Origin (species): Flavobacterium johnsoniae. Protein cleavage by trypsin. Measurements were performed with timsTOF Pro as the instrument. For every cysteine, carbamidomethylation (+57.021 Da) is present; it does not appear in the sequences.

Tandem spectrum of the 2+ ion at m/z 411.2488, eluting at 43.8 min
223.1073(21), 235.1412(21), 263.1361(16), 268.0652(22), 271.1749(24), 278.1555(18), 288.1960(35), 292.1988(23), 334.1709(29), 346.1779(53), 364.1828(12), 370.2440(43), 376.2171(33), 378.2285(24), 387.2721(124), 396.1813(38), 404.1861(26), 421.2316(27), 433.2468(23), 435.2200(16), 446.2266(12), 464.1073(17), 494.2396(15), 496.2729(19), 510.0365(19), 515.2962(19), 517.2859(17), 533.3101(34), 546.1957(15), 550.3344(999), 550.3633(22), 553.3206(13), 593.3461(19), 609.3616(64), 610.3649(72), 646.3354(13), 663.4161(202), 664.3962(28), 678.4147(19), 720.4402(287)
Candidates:
1. TGIYVLR (confidence 99%)
Elemental formula: C38H64N10O10; Error: +2.9 ppm; Explained intensity: 69%; Bonds covered: 4 of 6; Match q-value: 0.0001
Ions assigned:
m/z 271.1749: y2-NH3
m/z 370.2440: y3-NH3
m/z 387.2721: y3
m/z 433.2468: int. GIYV
m/z 435.2200: b4
m/z 533.3101: y4-NH3
m/z 550.3344: y4
m/z 663.4161: y5
m/z 720.4402: y6